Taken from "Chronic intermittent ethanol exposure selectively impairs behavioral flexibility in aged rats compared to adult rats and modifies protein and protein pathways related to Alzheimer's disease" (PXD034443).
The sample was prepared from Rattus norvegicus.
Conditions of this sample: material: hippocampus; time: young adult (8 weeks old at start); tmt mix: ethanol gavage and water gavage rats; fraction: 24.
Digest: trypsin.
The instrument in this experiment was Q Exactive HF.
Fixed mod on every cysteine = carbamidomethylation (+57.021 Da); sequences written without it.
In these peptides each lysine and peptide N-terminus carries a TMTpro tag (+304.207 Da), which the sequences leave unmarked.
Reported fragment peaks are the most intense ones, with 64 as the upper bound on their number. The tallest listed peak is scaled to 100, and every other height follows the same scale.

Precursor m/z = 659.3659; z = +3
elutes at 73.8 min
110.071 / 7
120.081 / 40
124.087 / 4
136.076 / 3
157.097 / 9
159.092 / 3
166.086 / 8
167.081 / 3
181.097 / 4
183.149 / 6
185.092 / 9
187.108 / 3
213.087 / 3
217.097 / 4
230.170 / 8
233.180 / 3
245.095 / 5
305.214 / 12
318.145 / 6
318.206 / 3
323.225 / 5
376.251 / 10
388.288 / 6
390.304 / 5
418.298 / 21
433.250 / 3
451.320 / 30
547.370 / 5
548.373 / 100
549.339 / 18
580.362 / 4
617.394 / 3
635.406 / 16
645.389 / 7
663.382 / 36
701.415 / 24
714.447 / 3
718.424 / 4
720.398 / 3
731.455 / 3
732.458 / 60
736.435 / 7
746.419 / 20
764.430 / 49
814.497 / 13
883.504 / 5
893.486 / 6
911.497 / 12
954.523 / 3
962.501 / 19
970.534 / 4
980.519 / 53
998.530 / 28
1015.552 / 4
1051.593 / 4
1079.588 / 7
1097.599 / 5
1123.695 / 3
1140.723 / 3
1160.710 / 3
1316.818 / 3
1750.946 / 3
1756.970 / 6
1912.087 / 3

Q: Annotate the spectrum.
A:
451.320	y1
548.373	y2
635.406	y3
318.206	y3 2+
732.458	y4
418.298	b1
549.339	b2
663.382	b3
764.430	b4
911.497	b5
998.530	b6
1097.599	b7
617.394	y3-H2O
714.447	y4-H2O
746.419	b4-H2O
893.486	b5-H2O
980.519	b6-H2O
1079.588	b7-H2O
390.304	a1
736.435	a4
883.504	a5
970.534	a6
157.097	internal PS-CO
167.081	internal PS-H2O
185.092	internal PS
187.108	internal SV
245.095	internal M(ox)P
120.081	imm. F
305.214	tag ion

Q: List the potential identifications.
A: IMNTFSVM(ox)PSPK
Chance of being right: 99%

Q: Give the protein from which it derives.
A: Tubulin beta-2A chain (Tubb2a, P85108), residues 163 to 174; the same sequence is also encoded elsewhere (other genes: 3).

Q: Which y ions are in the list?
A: y1, y2, y3 and y4.

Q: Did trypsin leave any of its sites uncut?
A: The peptide contains none.

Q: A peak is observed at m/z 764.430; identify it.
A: The peak at m/z 764.430 comes from b4, that is, the first 4 residues (IMNT), charge 1+.